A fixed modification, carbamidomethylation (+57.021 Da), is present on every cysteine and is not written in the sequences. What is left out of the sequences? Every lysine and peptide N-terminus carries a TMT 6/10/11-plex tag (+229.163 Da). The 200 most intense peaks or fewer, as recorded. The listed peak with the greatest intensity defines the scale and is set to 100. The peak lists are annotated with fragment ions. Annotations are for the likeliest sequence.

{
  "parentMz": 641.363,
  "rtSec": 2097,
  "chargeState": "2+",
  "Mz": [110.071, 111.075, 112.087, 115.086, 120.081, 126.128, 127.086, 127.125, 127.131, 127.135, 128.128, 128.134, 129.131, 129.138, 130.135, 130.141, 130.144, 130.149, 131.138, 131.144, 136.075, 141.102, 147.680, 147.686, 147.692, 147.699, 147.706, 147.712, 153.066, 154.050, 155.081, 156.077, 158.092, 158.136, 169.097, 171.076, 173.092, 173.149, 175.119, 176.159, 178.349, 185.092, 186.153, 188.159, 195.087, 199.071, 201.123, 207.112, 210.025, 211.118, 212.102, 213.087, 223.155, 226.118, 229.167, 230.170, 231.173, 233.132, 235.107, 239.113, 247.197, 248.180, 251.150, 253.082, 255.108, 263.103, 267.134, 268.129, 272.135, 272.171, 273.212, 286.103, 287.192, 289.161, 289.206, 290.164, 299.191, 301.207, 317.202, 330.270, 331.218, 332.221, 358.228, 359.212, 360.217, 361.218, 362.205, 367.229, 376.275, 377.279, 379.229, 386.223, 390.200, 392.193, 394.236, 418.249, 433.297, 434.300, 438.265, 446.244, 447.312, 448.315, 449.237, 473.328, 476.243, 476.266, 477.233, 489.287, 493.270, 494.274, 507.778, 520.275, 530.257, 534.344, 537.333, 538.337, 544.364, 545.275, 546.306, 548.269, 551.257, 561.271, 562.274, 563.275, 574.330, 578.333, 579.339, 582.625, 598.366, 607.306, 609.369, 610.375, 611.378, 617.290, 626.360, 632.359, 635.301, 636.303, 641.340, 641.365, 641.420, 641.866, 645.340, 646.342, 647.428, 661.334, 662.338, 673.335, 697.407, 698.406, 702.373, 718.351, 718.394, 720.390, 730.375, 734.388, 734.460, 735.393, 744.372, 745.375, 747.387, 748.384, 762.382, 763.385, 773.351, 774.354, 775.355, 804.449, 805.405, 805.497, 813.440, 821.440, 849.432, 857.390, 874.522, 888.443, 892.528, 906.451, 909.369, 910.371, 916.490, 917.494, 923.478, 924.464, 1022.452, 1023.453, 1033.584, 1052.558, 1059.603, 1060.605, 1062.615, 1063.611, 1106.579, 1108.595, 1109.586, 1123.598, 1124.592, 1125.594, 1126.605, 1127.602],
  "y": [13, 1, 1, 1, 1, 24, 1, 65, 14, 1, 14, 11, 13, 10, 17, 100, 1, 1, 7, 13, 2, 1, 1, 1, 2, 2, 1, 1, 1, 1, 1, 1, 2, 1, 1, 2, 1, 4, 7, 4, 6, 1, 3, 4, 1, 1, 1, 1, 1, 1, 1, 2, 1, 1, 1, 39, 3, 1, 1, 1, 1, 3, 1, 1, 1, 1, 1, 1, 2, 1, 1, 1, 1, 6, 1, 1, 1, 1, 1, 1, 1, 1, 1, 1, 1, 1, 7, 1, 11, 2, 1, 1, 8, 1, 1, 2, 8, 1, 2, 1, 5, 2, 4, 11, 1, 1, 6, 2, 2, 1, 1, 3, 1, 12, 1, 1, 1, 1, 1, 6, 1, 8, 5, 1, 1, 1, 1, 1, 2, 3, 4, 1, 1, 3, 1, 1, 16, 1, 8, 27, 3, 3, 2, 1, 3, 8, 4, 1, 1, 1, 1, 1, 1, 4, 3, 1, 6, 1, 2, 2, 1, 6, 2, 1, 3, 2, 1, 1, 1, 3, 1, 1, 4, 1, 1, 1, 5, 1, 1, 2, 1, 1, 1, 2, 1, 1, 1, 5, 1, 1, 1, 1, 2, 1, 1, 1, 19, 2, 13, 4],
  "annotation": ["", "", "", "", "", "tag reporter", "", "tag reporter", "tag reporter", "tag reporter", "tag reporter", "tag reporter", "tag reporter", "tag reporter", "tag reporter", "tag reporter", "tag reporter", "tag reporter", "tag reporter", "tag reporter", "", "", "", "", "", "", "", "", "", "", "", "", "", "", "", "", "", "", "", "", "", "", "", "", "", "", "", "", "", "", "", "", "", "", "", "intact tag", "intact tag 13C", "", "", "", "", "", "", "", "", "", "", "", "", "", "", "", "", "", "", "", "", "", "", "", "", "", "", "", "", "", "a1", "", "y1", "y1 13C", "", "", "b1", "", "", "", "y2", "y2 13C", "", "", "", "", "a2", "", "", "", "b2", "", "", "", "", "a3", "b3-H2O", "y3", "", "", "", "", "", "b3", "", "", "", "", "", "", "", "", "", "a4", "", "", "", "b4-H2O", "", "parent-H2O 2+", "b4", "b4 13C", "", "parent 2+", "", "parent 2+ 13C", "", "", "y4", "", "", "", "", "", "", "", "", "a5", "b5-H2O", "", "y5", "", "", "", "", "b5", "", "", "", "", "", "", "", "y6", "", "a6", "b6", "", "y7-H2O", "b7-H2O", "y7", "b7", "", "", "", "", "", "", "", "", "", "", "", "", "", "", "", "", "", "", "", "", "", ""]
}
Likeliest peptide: CSASITGK
Estimated probability: 0.99
Other contenders: -
Modified residues: only the fixed ones
Source protein: Chloride channel accessory 3A2 (Clca3a2, Q9EQR4)
Residues: 187-194
Neutral mass: 1280.711 Da
Stretches of unproven order: none

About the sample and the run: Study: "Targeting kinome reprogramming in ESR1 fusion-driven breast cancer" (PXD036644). The study covers Homo sapiens and Mus musculus. The sample: material: patient-derived xenograft tumor; clinical group: ER-positive breast cancer; fraction: 05. The digestion used trypsin. The measurements used LTQ Orbitrap as the mass spectrometer and HCD for fragmentation.